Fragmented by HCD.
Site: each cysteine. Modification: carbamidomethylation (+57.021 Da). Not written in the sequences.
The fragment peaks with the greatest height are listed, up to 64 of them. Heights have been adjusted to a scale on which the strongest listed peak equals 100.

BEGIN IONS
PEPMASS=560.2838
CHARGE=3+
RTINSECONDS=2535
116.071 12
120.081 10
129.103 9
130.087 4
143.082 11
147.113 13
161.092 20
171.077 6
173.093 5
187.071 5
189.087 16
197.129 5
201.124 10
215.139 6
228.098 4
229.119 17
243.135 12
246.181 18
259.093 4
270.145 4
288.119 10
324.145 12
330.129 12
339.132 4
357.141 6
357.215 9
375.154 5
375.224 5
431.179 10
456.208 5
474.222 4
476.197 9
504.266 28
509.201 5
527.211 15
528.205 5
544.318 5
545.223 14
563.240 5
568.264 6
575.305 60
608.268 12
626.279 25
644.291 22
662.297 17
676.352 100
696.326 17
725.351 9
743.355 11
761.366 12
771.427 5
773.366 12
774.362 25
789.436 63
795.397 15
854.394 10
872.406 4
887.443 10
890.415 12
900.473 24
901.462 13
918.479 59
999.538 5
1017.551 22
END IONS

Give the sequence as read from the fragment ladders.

The 3+ precursor ion, m/z 560.2838, has neutral mass 1677.830 Da.

y ions read from the C-terminal end; the starting point is water plus a proton (19.018):
y1 147.113: +128.095 = K
y2 246.181: +99.068 = V
y3 375.224: +129.043 = E
y4 504.266: +129.042 = E
y5 575.305: +71.039 = A
y6 676.352: +101.047 = T
y7 789.436: +113.084 = L/I
y8 918.479: +129.043 = E
y9 1017.551: +99.072 = V
The whole peptide (MH+) lies 661.29 above the last y ion, matching residues left unassigned

b ladder, starting at 1.007 for a proton, read from the N-terminus:
b2 189.087: +188.080 = maybe G + M, or S + T; order not shown
b(n) 375.154: +186.067 = maybe W, or A + D, or E + G; order not shown
b(n) 476.197: +101.043 = T
b(n) 662.297: +186.100 = maybe S + V; order not shown
b(n) 761.366: +99.069 = V
b(n) 890.415: +129.049 = E

Partial sequence: [gap 188.080][gap 186.067]T[gap 186.100]VELTAEEVK. Any L could be I.

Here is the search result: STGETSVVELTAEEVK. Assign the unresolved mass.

Gap 188.080 -> ST (188.080)
Gap 186.067 -> GE (186.064)
Gap 186.100 -> SV (186.100)
Whole peptide: calculated 1677.831 Da, measured 1677.830.

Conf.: confident, 99%
Explained peaks: 129.10 is y1-H2O, 130.09 is y1-NH3, 147.11 is y1, 161.09 is a2, 171.08 is b2-H2O, 173.09 is int. TA, 187.07 is int. GE, 189.09 is b2, 197.13 is int. LT-H2O, 201.12 is int. VE-CO, 215.14 is int. LT, 228.10 is b3-H2O, 229.12 is int. VE, 243.14 is int. EL, 246.18 is y2, 259.09 is int. EE, 288.12 is int. TGE, 330.13 is int. AEE, 357.14 is b4-H2O, 357.22 is y3-H2O, 375.15 is b4, 375.22 is y3, 431.18 is int. TAEE, 476.20 is b5, 504.27 is y4, 545.22 is b6-H2O, 575.31 is y5, 644.29 is b7-H2O, 662.30 is b7, 676.35 is y6, 743.36 is b8-H2O, 761.37 is b8, 771.43 is y7-H2O, 789.44 is y7, 872.41 is b9-H2O, 890.42 is b9, 900.47 is y8-H2O, 918.48 is y8, 999.54 is y9-H2O, 1017.55 is y9